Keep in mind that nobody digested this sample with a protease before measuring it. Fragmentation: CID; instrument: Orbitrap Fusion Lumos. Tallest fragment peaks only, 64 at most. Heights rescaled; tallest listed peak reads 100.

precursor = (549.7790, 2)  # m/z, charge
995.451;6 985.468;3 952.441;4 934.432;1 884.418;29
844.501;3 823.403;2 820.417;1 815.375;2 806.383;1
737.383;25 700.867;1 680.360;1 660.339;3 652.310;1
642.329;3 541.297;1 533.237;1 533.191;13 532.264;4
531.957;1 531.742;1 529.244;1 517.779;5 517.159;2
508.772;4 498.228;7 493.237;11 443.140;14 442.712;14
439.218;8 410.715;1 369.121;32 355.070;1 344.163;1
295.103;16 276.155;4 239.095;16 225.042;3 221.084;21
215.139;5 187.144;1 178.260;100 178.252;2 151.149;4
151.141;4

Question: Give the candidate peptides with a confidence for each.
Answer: LTM(+15.99)GQLYEK, probability 99%

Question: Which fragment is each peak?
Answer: a2+ at 187.144, b2+ at 215.139, y2+ at 276.155, b3-H2O+ at 344.163, y7-CH4SO++ at 410.715, y3+ at 439.218, y7++ at 442.712, y8++ at 493.237, prec-CH4SO++ at 517.779, b5-H2O+ at 529.244, b6-H2O+ at 642.329, b6+ at 660.339, y5+ at 680.360, y6+ at 737.383, y7-CH4SO+ at 820.417, b7+ at 823.403, y7+ at 884.418, b8-H2O+ at 934.432, b8+ at 952.441, y8+ at 985.468